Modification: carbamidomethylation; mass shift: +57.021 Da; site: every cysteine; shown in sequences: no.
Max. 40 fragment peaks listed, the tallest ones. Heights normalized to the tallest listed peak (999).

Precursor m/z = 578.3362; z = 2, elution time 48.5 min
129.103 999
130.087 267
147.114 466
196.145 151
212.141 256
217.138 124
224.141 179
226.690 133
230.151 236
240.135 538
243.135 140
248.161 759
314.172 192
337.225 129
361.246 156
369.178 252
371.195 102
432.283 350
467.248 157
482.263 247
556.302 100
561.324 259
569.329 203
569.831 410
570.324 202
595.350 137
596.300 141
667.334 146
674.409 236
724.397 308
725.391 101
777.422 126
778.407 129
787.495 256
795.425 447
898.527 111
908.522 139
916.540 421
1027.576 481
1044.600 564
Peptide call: KQ(-nh3)ELLEALTK, probability 75%
Precursor neutral mass: 1154.658 Da
Ions assigned: 129.103 y1-H2O, 130.087 y1-NH3, 147.114 y1, 212.141 a2, 230.151 y2-H2O, 240.135 b2, 243.135 int(EL), 248.161 y2, 314.172 int(LEA), 361.246 y3, 369.178 b3, 432.283 y4, 482.263 b4, 561.324 y5, 569.329 p-H2O 2+, 595.350 b5, 674.409 y6, 724.397 b6, 777.422 b7-H2O, 778.407 b7-NH3, 787.495 y7, 795.425 b7, 898.527 y8-H2O, 908.522 b8, 916.540 y8, 1027.576 y9

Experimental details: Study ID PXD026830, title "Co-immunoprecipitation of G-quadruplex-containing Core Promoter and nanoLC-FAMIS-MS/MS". organism=Homo sapiens. Conditions of this sample: strain: HEK293T; material: nuclear extract; extract: pull-down with biotinylated G4-containing core promoter DNA; treatment: vehicle (DMSO). The protease used was trypsin. Acquired on Orbitrap Exploris 480 with HCD.